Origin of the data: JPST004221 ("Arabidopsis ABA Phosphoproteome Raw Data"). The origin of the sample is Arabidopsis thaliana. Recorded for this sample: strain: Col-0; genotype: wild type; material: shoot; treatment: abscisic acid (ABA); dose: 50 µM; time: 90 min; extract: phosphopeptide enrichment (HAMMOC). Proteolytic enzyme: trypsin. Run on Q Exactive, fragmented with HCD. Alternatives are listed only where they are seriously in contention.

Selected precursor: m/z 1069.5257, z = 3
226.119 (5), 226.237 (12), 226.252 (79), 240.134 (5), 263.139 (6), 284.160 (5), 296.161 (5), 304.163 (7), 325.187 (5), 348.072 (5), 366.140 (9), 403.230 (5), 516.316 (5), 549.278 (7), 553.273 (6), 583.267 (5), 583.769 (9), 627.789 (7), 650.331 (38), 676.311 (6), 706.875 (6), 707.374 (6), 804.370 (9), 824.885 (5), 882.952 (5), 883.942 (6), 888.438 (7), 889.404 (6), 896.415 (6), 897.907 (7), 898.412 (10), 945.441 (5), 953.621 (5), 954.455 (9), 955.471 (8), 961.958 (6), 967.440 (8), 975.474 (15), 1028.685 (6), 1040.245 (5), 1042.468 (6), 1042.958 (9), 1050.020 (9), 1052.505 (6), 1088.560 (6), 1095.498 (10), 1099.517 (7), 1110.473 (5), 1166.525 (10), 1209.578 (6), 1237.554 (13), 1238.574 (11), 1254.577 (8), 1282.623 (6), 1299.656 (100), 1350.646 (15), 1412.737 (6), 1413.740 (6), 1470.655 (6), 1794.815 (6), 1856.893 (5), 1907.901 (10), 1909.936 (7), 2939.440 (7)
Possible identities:
- N(deam)HFYLGAYQAAINNSEIPNLSQEDIVER | strong, 95%
Mods: deamidation on N1
Calculated mass: 3205.5316 Da
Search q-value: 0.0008
Protein: Coatomer subunit epsilon-1 (At1g30630, Q9SA78)
Protein positions: 15-42
Species: Arabidopsis thaliana
Measured neutral mass: 3205.555 Da
Stretches of unproven order: N1-L5, G6-A7, N13-E16, P18-N19, Q22-D24, E27-R28
Peak identities: {"y2": 304.16, "int. IPN": 325.19, "y3": 403.23, "y4": 516.32, "b10²⁺": 583.77, "y11²⁺": 650.33, "b5": 676.31, "y12²⁺": 706.88, "y12²⁺ isotope": 707.37, "b7": 804.37, "b15-NH3²⁺": 824.89, "y7": 888.44, "b16-NH3²⁺": 889.40, "b16²⁺": 897.91, "b16²⁺ isotope": 898.41, "b17-H2O²⁺": 945.44, "b17²⁺": 954.46, "b8": 967.44, "y8": 975.47, "y9": 1088.56, "b9": 1095.50, "b10": 1166.53, "a11": 1209.58, "b11": 1237.55, "y11-NH3": 1282.62, "y11": 1299.66, "b12": 1350.65, "y12": 1412.74, "y12 isotope": 1413.74, "b16": 1794.82, "y16": 1856.89, "b17": 1907.90}